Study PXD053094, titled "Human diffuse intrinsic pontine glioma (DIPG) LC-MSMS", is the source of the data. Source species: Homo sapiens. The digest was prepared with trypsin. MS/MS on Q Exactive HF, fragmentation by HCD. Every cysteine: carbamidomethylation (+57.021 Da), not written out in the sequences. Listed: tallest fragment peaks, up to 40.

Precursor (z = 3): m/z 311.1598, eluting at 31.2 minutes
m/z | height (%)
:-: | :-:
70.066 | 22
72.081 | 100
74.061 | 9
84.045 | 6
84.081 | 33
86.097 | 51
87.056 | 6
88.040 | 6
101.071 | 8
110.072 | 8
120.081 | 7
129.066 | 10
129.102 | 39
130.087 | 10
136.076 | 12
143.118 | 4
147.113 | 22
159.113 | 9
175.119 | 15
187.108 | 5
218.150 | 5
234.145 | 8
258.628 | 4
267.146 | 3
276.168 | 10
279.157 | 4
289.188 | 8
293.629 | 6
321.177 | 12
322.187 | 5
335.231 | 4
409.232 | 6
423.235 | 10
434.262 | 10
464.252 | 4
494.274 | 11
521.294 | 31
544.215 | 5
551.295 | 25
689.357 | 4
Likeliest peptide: DGHYAVAAK, probability 95%
PTMs: none; Elemental formula: C41H62N12O13; Theoretical neutral mass: 930.4559 Da; Share of listed intensity explained: 46%; Backbone bonds with an ion: 4 of 8; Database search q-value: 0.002; Order not shown by the fragments: D1-A5
Peak identities:
| m/z | ion |
|---|---|
| 147.113 | y1 +K |
| 74.061 | y1(2+) |
| 218.150 | y2 +A |
| 289.188 | y3 +A |
| 544.215 | b5 |
| 129.102 | y1-H2O |
| 130.087 | y1-NH3 |
| 88.040 | a1 |
| 72.081 | V immonium |
| 84.081 | K-NH3 immonium |
| 110.072 | H immonium |
| 136.076 | Y immonium |